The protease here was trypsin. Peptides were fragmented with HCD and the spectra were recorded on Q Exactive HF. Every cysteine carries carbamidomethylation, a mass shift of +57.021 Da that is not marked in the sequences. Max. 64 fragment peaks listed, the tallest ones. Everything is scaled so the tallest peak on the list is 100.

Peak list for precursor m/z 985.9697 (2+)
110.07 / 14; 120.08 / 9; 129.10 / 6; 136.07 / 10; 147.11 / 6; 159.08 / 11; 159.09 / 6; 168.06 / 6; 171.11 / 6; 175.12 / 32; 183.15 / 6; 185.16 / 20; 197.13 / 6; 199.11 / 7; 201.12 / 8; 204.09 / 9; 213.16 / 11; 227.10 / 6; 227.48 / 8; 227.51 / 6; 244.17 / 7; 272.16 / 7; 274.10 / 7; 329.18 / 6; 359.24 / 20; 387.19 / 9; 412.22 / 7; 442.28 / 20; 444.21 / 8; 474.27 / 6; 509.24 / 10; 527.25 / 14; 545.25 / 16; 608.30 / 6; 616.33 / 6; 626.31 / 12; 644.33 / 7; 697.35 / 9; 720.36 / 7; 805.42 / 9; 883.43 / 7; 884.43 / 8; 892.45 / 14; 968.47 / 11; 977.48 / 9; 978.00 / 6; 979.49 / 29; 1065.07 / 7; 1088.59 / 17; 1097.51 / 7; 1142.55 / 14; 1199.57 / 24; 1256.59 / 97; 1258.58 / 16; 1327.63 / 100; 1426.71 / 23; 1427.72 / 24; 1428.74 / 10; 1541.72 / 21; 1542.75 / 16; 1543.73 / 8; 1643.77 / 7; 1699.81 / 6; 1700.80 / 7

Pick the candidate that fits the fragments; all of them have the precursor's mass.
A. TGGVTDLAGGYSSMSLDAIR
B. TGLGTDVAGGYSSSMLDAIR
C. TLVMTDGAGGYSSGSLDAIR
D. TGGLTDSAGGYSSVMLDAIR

Chosen: B (TGLGTDVAGGYSSSMLDAIR).

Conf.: 90%
Matched peaks: {"Imm-Y": 136.07, "b2": 159.08, "internal-GL": 171.11, "y1": 175.12, "a3": 244.17, "internal-GTD": 274.10, "b4": 329.18, "y3": 359.24, "internal-LGTD": 387.19, "b5-H2O": 412.22, "y4": 474.27, "b6-H2O": 527.25, "b6": 545.25, "a7": 616.33, "b7-H2O": 626.31, "b7": 644.33, "b8-H2O": 697.35, "y7": 805.42, "y8": 892.45, "y9": 979.49, "y10": 1142.55, "y11": 1199.57, "y12": 1256.59, "y13": 1327.63, "y14": 1426.71, "y14 isotope": 1427.72, "y15": 1541.72, "y17": 1699.81, "y17 isotope": 1700.80}